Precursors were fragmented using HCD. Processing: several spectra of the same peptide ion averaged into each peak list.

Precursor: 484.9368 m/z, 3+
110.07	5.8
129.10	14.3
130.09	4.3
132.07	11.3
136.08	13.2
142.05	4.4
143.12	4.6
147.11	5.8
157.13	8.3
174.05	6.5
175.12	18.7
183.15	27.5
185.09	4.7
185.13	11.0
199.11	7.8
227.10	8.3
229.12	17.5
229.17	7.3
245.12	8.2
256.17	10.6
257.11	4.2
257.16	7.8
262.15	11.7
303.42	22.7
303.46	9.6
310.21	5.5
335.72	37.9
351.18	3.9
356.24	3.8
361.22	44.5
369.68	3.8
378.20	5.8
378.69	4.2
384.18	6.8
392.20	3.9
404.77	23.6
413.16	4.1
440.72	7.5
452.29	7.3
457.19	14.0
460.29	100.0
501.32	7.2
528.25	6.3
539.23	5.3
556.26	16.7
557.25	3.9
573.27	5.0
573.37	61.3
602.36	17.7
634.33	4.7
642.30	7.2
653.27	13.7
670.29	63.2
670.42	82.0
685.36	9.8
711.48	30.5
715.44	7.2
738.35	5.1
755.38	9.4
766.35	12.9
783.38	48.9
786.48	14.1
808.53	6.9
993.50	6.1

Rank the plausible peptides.
W(diox)THVNIPLVVSR
Assignment confidence: 0.99

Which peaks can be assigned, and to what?
- imm(H), 110.07
- y1, 175.12
- y2-NH3, 245.12
- y2, 262.15
- int PLV, 310.21
- y6++, 335.72
- int HVN, 351.18
- y3, 361.22
- b6++, 392.20
- b7++, 440.72
- b3, 457.19
- y4, 460.29
- a4, 528.25
- b4, 556.26
- y5, 573.37
- a5, 642.30
- b5-NH3, 653.27
- b5, 670.29
- y6, 670.42
- a6, 755.38
- b6-NH3, 766.35
- b6, 783.38
- b8, 993.50